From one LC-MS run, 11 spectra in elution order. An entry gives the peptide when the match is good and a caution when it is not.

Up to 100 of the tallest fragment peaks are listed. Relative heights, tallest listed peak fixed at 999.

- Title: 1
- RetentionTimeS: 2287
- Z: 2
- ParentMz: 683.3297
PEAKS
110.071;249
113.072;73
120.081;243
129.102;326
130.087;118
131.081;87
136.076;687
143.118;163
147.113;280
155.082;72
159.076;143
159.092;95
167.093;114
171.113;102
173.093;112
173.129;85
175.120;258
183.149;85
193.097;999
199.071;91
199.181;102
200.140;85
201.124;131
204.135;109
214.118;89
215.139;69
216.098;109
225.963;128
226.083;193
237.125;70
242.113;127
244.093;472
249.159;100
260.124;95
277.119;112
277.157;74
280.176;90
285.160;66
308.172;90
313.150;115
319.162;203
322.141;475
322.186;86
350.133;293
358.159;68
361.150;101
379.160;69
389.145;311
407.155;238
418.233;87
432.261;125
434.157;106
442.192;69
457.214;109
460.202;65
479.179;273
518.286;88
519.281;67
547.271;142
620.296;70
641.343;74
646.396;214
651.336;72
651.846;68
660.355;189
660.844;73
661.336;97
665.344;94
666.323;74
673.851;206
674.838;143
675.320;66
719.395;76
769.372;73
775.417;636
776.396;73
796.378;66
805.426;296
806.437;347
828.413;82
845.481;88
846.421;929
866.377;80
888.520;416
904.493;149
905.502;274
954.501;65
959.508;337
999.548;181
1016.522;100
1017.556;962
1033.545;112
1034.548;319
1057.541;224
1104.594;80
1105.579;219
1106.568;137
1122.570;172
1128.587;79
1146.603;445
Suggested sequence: ENYIADIEVDGK
Probability: 99%
PTMs: none | Monoisotopic mass: 1364.6460 Da | Matched intensity: 28% | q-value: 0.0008 | Termini: one end was not made by the enzyme
Assigned peaks: 147.113 -> y1 | 204.135 -> y2 | 319.162 -> y3 | 418.233 -> y4 | 547.271 -> y5 | 660.355 -> y6 | 846.421 -> y8 | 959.508 -> y9 | 1122.570 -> y10 | 244.093 -> b2 | 407.155 -> b3 | 129.102 -> y1-18 | 130.087 -> y1-17 | 828.413 -> y8-18 | 226.083 -> b2-18 | 389.145 -> b3-18 | 216.098 -> a2 | 379.160 -> a3 | 358.159 -> int(DIE) | 136.076 -> imm Y

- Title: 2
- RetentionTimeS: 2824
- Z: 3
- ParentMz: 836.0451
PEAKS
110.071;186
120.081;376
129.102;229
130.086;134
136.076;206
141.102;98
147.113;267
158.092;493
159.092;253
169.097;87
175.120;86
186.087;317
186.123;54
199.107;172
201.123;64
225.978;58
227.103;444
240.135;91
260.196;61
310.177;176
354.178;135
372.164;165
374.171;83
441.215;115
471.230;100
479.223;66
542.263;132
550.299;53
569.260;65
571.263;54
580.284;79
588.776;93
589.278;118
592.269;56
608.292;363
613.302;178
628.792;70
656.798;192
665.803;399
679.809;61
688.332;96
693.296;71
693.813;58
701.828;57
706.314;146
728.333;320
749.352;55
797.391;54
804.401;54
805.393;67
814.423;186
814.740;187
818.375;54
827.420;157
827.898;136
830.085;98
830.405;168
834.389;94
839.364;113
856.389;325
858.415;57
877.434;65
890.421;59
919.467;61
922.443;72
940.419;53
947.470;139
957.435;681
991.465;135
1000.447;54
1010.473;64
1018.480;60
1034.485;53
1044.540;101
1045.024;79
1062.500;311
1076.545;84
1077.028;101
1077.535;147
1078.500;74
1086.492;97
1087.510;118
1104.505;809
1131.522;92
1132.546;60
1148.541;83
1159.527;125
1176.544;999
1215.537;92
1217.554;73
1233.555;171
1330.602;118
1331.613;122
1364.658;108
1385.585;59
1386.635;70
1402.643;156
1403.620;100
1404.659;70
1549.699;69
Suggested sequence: (+57.02)-GAWVHPEIDNPEFTQDATMYK
Probability: 55%
Other contenders: something else (prob. 45%)
Assigned peaks: 147.113 -> y1 | 310.177 -> y2 | 441.215 -> y3 | 542.263 -> y4 | 613.302 -> y5 | 728.333 -> y6 | 856.389 -> y7 | 957.435 -> y8 | 479.223 -> y8(2+) | 1104.505 -> y9 | 1233.555 -> y10 | 1330.602 -> y11 | 665.803 -> y11(2+) | 186.087 -> b2 | 372.164 -> b3 | 471.230 -> b4 | 608.292 -> b5 | 834.389 -> b7 | 947.470 -> b8 | 1062.500 -> b9 | 1176.544 -> b10 | 588.776 -> b10(2+) | 1402.643 -> b12 | 701.828 -> b12(2+) | 1549.699 -> b13 | 129.102 -> y1-18 | 130.086 -> y1-17 | 839.364 -> y7-17 | 940.419 -> y8-17 | 1086.492 -> y9-18 | 1215.537 -> y10-18 | 656.798 -> y11-18(2+) | 1159.527 -> b10-17 | 628.792 -> b11-17(2+) | 158.092 -> a2 | 1148.541 -> a10 | 199.107 -> int(PE-28) | 227.103 -> int(PE) | 374.171 -> int(PEF) | 569.260 -> int(PEIDN) | 110.071 -> imm H | 120.081 -> imm F | 136.076 -> imm Y | 159.092 -> imm W | 589.278 -> b10(2+) iso1 | 1331.613 -> y11 iso1

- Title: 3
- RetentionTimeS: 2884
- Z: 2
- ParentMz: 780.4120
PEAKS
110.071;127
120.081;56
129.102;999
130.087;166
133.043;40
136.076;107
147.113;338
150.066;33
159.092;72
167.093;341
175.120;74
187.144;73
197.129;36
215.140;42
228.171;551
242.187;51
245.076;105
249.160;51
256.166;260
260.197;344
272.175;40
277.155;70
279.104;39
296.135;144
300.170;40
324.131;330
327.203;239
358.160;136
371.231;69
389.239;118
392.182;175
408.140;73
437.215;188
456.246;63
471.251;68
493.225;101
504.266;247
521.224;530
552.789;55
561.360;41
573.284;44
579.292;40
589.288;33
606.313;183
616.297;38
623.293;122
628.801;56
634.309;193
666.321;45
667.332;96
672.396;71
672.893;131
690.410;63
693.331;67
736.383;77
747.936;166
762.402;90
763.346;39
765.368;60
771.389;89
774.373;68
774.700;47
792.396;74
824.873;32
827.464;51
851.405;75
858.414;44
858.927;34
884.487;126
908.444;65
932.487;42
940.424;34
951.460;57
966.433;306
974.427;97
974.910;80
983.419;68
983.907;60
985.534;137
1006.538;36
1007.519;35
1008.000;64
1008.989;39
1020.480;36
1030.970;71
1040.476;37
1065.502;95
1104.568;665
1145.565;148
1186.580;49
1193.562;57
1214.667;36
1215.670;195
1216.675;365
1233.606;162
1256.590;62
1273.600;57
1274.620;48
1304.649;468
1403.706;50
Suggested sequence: (+57.02)-VVAEPVELSQEFR
Probability: 75%
Other contenders: something else (prob. 25%)
Assigned peaks: 175.120 -> y1 | 579.292 -> y4 | 666.321 -> y5 | 908.444 -> y7 | 1007.519 -> y8 | 504.266 -> y8(2+) | 1104.568 -> y9 | 552.789 -> y9(2+) | 1233.606 -> y10 | 1304.649 -> y11 | 1403.706 -> y12 | 256.166 -> b2 | 327.203 -> b3 | 456.246 -> b4 | 129.102 -> a1 | 228.171 -> a2 | 120.081 -> imm F

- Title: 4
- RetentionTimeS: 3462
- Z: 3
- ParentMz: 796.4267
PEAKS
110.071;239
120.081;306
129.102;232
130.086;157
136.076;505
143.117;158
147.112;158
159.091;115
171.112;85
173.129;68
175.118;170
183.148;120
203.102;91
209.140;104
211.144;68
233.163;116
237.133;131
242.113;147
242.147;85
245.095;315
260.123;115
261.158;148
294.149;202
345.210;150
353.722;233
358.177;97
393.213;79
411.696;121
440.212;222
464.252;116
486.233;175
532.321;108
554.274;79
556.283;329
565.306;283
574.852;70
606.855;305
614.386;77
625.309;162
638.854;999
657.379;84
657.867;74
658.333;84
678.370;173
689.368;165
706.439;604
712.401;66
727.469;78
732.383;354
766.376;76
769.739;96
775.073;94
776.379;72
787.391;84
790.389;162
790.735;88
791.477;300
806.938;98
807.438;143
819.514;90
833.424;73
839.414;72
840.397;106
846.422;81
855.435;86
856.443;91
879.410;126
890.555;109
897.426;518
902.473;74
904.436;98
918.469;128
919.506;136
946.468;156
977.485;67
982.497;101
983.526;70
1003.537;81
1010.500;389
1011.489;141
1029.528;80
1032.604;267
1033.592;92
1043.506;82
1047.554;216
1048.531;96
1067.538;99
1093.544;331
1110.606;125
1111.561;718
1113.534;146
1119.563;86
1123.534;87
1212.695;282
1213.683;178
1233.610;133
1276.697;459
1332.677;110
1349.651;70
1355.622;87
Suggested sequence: HVGM(+15.99)IAGGTGITPM(+31.99)LQLITAVMK
Probability: 30%
Other contenders: HVGM(+15.99)IAGGTGITPMLQLITAVM(+31.99)K (prob. 5%); something else (prob. 65%)
Assigned peaks (first sequence): 147.112 -> y1 | 1276.697 -> y11 | 638.854 -> y11(2+) | 689.368 -> y12(2+) | 1047.554 -> y20(2+) | 237.133 -> b2 | 554.274 -> b5 | 625.309 -> b6 | 840.397 -> b9 | 897.426 -> b10 | 1010.500 -> b11 | 1111.561 -> b12 | 556.283 -> b12(2+) | 129.102 -> y1-18 | 130.086 -> y1-17 | 1067.538 -> y21-17(2+) | 411.696 -> b9-18(2+) | 833.424 -> b10-64 | 879.410 -> b10-18 | 440.212 -> b10-18(2+) | 1093.544 -> b12-18 | 209.140 -> a2 | 790.735 -> precursor-17(3+) | 242.147 -> int(IAG) | 110.071 -> imm H

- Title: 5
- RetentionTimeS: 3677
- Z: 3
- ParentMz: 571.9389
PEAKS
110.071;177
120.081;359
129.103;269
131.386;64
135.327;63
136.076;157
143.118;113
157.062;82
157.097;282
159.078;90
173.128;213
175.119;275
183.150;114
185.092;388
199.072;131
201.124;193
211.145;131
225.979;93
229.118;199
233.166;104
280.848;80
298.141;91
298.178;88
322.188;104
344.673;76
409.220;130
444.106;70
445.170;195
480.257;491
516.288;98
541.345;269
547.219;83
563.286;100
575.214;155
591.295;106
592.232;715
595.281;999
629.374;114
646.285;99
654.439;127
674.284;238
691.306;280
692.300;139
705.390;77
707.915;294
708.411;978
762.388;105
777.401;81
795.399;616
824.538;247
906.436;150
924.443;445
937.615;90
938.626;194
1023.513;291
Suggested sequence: (+57.02)-GSENFVVESLDASFR
Probability: 60%
Other contenders: GSE(+57.02)NFVVESLDASFR (prob. 10%); something else (prob. 30%)
Assigned peaks (first sequence): 175.119 -> y1 | 322.188 -> y2 | 409.220 -> y3 | 480.257 -> y4 | 595.281 -> y5 | 795.399 -> y7 | 924.443 -> y8 | 1023.513 -> y9 | 445.170 -> b4 | 592.232 -> b5 | 691.306 -> b6 | 906.436 -> y8-18 | 575.214 -> b5-17 | 674.284 -> b6-17 | 159.078 -> int(AS) | 173.128 -> int(SL-28) | 201.124 -> int(SL) | 229.118 -> int(VE) | 120.081 -> imm F

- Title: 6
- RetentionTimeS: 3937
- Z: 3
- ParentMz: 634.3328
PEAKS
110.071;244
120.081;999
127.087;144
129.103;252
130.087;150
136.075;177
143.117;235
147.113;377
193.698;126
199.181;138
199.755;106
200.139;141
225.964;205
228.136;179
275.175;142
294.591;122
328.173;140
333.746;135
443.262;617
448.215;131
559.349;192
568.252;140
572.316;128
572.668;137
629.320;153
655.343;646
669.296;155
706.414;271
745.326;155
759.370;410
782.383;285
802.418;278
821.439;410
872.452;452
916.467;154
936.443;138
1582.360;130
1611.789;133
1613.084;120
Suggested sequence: (+57.02)-DKFPDVIINFPDPAQK
Probability: 65%
Other contenders: DK(+57.02)FPDVIINFPDPAQK (prob. 5%); something else (prob. 30%)
Assigned peaks (first sequence): 147.113 -> y1 | 275.175 -> y2 | 443.262 -> y4 | 655.343 -> y6 | 328.173 -> y6(2+) | 802.418 -> y7 | 916.467 -> y8 | 448.215 -> b3 | 759.370 -> b6 | 872.452 -> b7 | 129.103 -> y1-18 | 130.087 -> y1-17 | 200.139 -> int(IN-28) | 228.136 -> int(IN) | 120.081 -> imm F

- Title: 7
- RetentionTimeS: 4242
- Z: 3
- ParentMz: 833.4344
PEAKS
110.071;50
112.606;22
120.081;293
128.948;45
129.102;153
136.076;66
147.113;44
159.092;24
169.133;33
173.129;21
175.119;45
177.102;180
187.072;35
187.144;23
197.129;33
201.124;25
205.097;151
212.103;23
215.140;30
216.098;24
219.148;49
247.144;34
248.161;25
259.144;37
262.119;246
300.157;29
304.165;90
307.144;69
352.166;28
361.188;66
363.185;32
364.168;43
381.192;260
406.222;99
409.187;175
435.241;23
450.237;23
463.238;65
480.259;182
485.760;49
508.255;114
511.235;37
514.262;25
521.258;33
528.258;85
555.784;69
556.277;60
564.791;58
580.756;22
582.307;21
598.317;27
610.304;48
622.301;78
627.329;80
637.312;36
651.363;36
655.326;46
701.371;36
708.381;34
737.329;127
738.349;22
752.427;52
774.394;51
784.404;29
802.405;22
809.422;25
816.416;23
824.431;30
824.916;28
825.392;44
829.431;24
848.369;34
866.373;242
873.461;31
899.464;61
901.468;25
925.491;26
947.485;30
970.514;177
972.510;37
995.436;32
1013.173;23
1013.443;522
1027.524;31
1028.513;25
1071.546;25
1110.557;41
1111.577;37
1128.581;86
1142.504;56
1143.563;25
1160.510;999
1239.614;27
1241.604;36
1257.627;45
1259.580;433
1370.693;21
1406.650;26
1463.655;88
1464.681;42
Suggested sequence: DAIKPNLM(+15.99)QTLEGTPVFVHAGPF
Probability: 99%
PTMs: oxidation on M8 | Monoisotopic mass: 2497.2675 Da | Matched intensity: 20% | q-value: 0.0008 | Termini: one end was not made by the enzyme
Assigned peaks: 528.258 -> y5 | 627.329 -> y6 | 774.394 -> y7 | 873.461 -> y8 | 970.514 -> y9 | 485.760 -> y9(2+) | 1071.546 -> y10 | 1257.627 -> y12 | 187.072 -> b2 | 300.157 -> b3 | 752.427 -> b7 | 899.464 -> b8 | 450.237 -> b8(2+) | 1027.524 -> b9 | 514.262 -> b9(2+) | 1128.581 -> b10 | 564.791 -> b10(2+) | 1370.693 -> b12 | 1239.614 -> y12-18 | 1110.557 -> b10-18 | 555.784 -> b10-18(2+) | 556.277 -> b10-17(2+) | 110.071 -> imm H | 120.081 -> imm F

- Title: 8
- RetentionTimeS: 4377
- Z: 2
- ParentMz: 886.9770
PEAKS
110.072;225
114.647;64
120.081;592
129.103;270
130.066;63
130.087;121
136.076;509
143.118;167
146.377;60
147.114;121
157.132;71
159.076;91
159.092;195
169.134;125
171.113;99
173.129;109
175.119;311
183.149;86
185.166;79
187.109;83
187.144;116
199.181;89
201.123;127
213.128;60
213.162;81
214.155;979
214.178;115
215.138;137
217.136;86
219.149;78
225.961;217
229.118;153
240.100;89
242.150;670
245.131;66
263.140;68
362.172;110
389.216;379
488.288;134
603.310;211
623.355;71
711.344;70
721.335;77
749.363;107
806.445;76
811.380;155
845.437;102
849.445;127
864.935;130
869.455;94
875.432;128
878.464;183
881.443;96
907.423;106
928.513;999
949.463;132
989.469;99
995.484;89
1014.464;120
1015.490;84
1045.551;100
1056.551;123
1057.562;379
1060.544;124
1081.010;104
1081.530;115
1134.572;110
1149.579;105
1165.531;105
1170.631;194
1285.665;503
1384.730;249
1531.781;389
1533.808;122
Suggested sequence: (+57.02)-AIFVDLEPTVIDEVR
Probability: 70%
Other contenders: something else (prob. 30%)
Assigned peaks: 175.119 -> y1 | 928.513 -> y8 | 1057.562 -> y9 | 1170.631 -> y10 | 1285.665 -> y11 | 1384.730 -> y12 | 1531.781 -> y13 | 242.150 -> b2 | 389.216 -> b3 | 488.288 -> b4 | 603.310 -> b5 | 845.437 -> b7 | 214.155 -> a2 | 878.464 -> precursor-17(2+) | 173.129 -> int(TV-28) | 185.166 -> int(VI-28) | 201.123 -> int(TV) | 213.162 -> int(VI) | 229.118 -> int(DL) | 362.172 -> int(FVD) | 120.081 -> imm F

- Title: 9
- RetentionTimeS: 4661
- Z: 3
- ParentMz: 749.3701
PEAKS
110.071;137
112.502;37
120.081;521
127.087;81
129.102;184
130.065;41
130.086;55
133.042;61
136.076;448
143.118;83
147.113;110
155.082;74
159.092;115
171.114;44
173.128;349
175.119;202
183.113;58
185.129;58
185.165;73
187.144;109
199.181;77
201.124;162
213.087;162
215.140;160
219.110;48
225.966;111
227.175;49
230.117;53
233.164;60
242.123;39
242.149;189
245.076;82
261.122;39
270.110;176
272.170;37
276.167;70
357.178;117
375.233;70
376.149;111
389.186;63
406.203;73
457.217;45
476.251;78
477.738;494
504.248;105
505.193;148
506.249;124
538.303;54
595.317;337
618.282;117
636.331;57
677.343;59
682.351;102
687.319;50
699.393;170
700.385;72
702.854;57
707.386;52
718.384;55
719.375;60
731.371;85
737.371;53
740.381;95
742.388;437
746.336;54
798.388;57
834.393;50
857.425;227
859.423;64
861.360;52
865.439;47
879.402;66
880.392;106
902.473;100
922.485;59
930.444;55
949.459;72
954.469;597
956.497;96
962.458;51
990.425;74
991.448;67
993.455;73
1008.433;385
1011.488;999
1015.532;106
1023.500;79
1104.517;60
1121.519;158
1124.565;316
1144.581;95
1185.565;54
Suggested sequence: LQDFPYDELLGPDFGYVTR as its M+1 isotope
Probability: 99%
PTMs: none | Monoisotopic mass: 2244.0739 Da | Matched intensity: 67% | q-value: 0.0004
Assigned peaks: 175.119 -> y1 | 276.167 -> y2 | 375.233 -> y3 | 538.303 -> y4 | 595.317 -> y5 | 742.388 -> y6 | 857.425 -> y7 | 954.469 -> y8 | 477.738 -> y8(2+) | 1011.488 -> y9 | 506.249 -> y9(2+) | 1124.565 -> y10 | 242.149 -> b2 | 357.178 -> b3 | 504.248 -> b4 | 879.402 -> b7 | 1008.433 -> b8 | 1121.519 -> b9 | 993.455 -> y17-18(2+) | 990.425 -> b8-18 | 476.251 -> a4 | 127.087 -> int(GP-28) | 143.118 -> int(LG-28) | 155.082 -> int(GP) | 171.114 -> int(LG) | 173.128 -> int(VT-28) | 183.113 -> int(VT-18) | 199.181 -> int(LL-28) | 201.124 -> int(VT) | 213.087 -> int(PD) | 227.175 -> int(LL) | 245.076 -> int(DE) | 261.122 -> int(PY) | 270.110 -> int(GPD) | 376.149 -> int(PYD) | 505.193 -> int(PYDE) | 618.282 -> int(PYDEL) | 120.081 -> imm F | 136.076 -> imm Y

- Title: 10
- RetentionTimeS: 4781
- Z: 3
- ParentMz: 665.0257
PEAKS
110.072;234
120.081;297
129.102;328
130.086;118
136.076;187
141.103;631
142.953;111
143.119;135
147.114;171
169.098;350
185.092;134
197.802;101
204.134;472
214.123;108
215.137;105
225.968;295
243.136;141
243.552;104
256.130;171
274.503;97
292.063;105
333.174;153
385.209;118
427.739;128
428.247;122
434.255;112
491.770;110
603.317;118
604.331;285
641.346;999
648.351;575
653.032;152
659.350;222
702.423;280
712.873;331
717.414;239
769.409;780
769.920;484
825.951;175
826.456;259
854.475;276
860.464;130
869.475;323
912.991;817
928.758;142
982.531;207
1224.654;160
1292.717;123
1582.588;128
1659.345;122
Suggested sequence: APSSLLEALEQHLASLEGK
Probability: 99%
PTMs: none | Monoisotopic mass: 1992.0528 Da | Matched intensity: 74% | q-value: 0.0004 | Termini: one end was not made by the enzyme
Assigned peaks: 147.114 -> y1 | 204.134 -> y2 | 333.174 -> y3 | 604.331 -> y6 | 717.414 -> y7 | 854.475 -> y8 | 427.739 -> y8(2+) | 982.531 -> y9 | 491.770 -> y9(2+) | 1224.654 -> y11 | 648.351 -> y12(2+) | 712.873 -> y13(2+) | 825.951 -> y15(2+) | 869.475 -> y16(2+) | 912.991 -> y17(2+) | 641.346 -> y18(3+) | 169.098 -> b2 | 256.130 -> b3 | 769.409 -> b8 | 129.102 -> y1-18 | 130.086 -> y1-17 | 428.247 -> y4-18 | 860.464 -> y16-18(2+) | 141.103 -> a2 | 659.350 -> precursor-17(3+) | 185.092 -> int(PS) | 215.137 -> int(LE-28) | 243.136 -> int(LE) | 385.209 -> int(PSSL) | 110.072 -> imm H | 826.456 -> y15(2+) iso1

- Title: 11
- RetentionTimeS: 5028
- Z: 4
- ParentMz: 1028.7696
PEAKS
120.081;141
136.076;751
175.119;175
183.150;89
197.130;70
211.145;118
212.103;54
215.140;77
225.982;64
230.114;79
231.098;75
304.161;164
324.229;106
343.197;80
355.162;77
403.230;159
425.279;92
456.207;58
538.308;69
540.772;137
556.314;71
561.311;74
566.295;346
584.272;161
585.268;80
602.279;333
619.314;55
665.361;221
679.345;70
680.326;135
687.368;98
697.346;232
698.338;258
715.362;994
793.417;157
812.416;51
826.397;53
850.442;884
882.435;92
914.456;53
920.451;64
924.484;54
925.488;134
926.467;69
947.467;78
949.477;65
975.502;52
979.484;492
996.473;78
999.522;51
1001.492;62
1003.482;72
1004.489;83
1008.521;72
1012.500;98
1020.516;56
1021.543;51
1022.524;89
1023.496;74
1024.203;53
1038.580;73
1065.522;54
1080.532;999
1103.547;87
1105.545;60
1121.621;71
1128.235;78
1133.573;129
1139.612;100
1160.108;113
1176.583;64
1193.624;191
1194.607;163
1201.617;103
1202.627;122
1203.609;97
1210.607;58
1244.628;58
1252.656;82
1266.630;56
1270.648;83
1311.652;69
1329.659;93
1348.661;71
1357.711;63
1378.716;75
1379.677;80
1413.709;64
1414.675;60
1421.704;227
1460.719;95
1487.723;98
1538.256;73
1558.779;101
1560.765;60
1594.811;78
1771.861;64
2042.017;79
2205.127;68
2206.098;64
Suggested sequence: N(+0.98)GSITQIPILTMPNDDITHPIPDLTGYITEGQVYVER
Probability: 98%
PTMs: deamidation on N1 | Monoisotopic mass: 4111.0460 Da | Matched intensity: 68% | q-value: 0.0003
Assigned peaks: 175.119 -> y1 | 304.161 -> y2 | 403.230 -> y3 | 566.295 -> y4 | 665.361 -> y5 | 793.417 -> y6 | 850.442 -> y7 | 979.484 -> y8 | 1080.532 -> y9 | 540.772 -> y9(2+) | 1193.624 -> y10 | 1413.709 -> y12 | 920.451 -> y16(2+) | 1421.704 -> y25(2+) | 602.279 -> b6 | 715.362 -> b7 | 812.416 -> b8 | 925.488 -> b9 | 1038.580 -> b10 | 1139.612 -> b11 | 1270.648 -> b12 | 1378.716 -> b26(2+) | 1176.583 -> y10-17 | 355.162 -> b4-18 | 456.207 -> b5-18 | 584.272 -> b6-18 | 697.346 -> b7-18 | 698.338 -> b7-17 | 1021.543 -> b10-17 | 1121.621 -> b11-18 | 1252.656 -> b12-18 | 1023.496 -> b19-17(2+) | 1558.779 -> b29-17(2+) | 687.368 -> a7 | 183.150 -> int(IP-28) | 197.130 -> int(IT-18) | 211.145 -> int(IP) | 212.103 -> int(PN) | 215.140 -> int(IT) | 230.114 -> int(TQ) | 231.098 -> int(TE) | 324.229 -> int(IPI) | 343.197 -> int(ITQ) | 425.279 -> int(PILT) | 556.314 -> int(PILTM) | 136.076 -> imm Y

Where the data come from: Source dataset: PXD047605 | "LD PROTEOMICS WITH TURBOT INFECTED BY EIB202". This one is from Scophthalmus maximus. Turbot were injected intraperitoneally with PBS, live Edwardsiella piscicida EIB202, or inactivated EIB202 to test how immune stimulation changes the liver lipid droplet proteome. Liver lipid droplets were isolated 48 hours after injection and analysed by label-free quantitative proteomics. Recorded for this sample: material: liver lipid droplets; time: 48 hours post-injection; treatment: PBS injection (control). For digestion, trypsin was used. Data were collected with HCD fragmentation on Q Exactive HF.